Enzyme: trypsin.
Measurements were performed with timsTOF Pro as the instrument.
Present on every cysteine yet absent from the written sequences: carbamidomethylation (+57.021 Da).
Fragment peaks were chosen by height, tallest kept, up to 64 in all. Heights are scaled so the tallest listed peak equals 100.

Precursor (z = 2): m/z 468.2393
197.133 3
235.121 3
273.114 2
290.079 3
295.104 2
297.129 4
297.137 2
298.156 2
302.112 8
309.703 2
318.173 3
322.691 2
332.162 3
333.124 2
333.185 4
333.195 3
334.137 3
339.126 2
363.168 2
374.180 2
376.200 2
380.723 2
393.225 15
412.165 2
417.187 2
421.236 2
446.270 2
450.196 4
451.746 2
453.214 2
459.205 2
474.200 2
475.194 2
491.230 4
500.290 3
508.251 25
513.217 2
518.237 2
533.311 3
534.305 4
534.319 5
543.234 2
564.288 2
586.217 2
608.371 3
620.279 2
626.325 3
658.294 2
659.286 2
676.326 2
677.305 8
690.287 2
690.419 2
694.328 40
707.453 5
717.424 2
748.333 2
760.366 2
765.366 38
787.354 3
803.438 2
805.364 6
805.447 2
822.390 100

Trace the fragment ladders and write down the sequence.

Precursor neutral mass is 934.464 Da (m/z 468.2393, charge state 2+).

From the C-terminus, the y series, with water plus one proton (19.018) as its origin:
y? 393.225: +374.207 = a gap that this step does not resolve
y? 508.251: +115.026 = D
y? 694.328: +186.077 = W
y? 765.366: +71.038 = A
y? 822.390: +57.024 = G
Gap from the last y ion to MH+: 113.08 = L/I

Putting the steps together: LGAWD[374.207]. This is not a full sequence. L stands for leucine or isoleucine, which have the same mass.

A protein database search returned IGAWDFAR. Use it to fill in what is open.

FAR weighs 374.207, for the gap of 374.207.
Whole peptide: calculated 934.466 Da, measured 934.464.

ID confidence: 99%
Annotation:
internal WD: 302.112
internal DFA: 334.137
y6-H2O++: 374.180
y3-NH3: 376.200
y3: 393.225
y4-NH3: 491.230
y4: 508.251
y5-H2O: 676.326
y5-NH3: 677.305
y5: 694.328
y6-NH3: 748.333
y6: 765.366
y7-NH3: 805.364
y7: 822.390